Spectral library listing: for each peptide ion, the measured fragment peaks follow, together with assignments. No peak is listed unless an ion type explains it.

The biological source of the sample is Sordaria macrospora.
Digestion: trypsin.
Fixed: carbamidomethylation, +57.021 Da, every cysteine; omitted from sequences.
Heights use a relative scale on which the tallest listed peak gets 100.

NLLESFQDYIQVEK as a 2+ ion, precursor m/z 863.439
120.078:6 imm(F)
129.102:4 y1-H2O
130.086:4 y1-NH3
147.113:7 y1
199.181:3 internal-LL-CO
200.139:100 a2
211.108:4 b2-NH3
215.139:8 internal-LE-CO
227.176:3 internal-LL
228.134:71 b2
243.134:15 internal-LE
244.094:3 internal-QD
258.145:12 y2-H2O
276.158:13 y2
312.155:4 internal-LES-H2O
313.224:4 a3
323.208:8 b3-H2O
324.190:7 b3-NH3
330.165:9 internal-LES
341.218:56 b3
357.176:5 internal-QVE
375.225:16 y3
391.159:3 internal-FQD
407.156:4 internal-QDY
470.260:8 b4
478.192:5 internal-SFQD
485.271:10 y4-H2O
486.257:12 y4-NH3
503.282:28 y4
520.240:6 internal-QDYI
539.282:4 b5-H2O
616.370:18 y5
779.427:20 y6
894.454:33 y7
1004.495:4 y8-H2O
1005.488:14 y8-NH3
1022.513:31 y8
1092.498:4 b9-H2O
1110.503:6 b9
1169.579:27 y9
1239.578:5 y10-NH3
1256.615:66 y10
1367.646:13 y11-H2O
1368.627:3 y11-NH3
1385.655:66 y11
1498.736:34 y12
Estimated probability: 99%